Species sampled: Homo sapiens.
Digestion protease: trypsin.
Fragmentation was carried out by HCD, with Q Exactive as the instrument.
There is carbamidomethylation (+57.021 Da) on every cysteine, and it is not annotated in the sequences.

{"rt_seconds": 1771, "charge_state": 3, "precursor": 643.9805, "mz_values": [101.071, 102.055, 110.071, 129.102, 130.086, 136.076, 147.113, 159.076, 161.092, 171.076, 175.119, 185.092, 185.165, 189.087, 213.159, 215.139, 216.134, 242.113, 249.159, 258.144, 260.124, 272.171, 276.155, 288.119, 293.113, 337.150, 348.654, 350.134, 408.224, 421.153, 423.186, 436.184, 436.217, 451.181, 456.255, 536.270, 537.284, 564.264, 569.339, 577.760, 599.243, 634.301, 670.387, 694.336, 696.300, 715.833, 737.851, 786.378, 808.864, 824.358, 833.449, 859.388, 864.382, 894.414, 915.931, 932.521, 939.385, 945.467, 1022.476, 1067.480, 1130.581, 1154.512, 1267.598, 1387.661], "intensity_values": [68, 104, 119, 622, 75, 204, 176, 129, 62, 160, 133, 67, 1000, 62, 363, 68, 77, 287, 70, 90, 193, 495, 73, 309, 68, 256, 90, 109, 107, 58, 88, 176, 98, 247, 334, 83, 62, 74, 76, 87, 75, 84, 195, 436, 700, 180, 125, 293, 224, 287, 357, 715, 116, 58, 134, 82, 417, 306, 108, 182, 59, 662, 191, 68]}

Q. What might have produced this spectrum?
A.
1. VLTGEYISKDGAPYCEK, 0.99

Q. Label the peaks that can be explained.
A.
- imm(E), 102.06
- y1-H2O+, 129.10
- y1-NH3+, 130.09
- imm(Y), 136.08
- y1+, 147.11
- internal TG, 159.08
- a2+, 185.17
- b2+, 213.16
- internal LT, 215.14
- internal SK, 216.13
- y2-H2O+, 258.14
- y2+, 276.16
- internal TGE, 288.12
- internal EY, 293.11
- y5++, 348.65
- internal GEY, 350.13
- internal PYC, 421.15
- y3+, 436.18
- internal TGEY, 451.18
- y10++, 577.76
- y4+, 599.24
- y11++, 634.30
- y5+, 696.30
- y12++, 715.83
- y14++, 808.86
- y7+, 824.36
- y15++, 859.39
- y16++, 915.93
- y8+, 939.39
- y9+, 1067.48
- y10+, 1154.51
- y11+, 1267.60
Probable co-eluting peptide: EPQVYTLPPSR (2+, m/z 643.84): y1+ 175.12, y4+ 456.26, y5+ 569.34, y6+ 670.39, y7+ 833.45, y8+ 932.52